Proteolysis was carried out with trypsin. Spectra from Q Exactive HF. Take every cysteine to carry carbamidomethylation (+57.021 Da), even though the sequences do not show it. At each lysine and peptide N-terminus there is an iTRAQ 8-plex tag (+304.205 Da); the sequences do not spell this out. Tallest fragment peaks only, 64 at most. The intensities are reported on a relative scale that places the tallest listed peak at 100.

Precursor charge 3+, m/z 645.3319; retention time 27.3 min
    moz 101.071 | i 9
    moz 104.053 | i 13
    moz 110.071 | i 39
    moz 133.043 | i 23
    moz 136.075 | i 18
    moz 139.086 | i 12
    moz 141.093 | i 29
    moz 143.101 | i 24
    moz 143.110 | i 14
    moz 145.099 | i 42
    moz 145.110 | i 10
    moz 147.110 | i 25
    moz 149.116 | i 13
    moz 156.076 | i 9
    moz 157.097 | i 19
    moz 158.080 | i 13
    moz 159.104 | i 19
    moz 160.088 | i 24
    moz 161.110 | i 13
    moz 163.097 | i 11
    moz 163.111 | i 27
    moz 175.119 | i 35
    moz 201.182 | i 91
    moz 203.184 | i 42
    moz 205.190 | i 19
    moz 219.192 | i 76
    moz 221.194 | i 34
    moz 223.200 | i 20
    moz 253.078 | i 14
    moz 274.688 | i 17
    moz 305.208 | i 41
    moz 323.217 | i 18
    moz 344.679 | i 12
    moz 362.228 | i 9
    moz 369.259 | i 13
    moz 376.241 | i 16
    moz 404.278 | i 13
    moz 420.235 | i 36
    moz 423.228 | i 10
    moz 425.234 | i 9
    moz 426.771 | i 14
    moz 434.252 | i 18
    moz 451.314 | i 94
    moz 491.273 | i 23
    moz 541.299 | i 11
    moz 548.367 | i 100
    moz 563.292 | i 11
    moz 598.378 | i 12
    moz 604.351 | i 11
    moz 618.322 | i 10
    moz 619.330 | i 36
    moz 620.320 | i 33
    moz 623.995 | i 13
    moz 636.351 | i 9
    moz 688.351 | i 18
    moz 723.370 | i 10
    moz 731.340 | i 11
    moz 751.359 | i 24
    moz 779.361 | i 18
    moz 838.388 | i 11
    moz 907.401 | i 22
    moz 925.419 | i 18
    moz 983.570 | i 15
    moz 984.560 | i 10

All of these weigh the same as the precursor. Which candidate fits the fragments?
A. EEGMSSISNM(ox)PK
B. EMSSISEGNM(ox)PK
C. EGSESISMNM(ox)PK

Pick A, EEGMSSISNM(ox)PK.

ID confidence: 0.99
Annotation: 104.053 = Imm-M, 274.688 = y2++, 434.252 = b1, 451.314 = y1, 548.367 = y2, 563.292 = b2, 620.320 = b3, 623.995 = precursor-CH4SO+++, 751.359 = b4, 838.388 = b5, 907.401 = b6-H2O, 925.419 = b6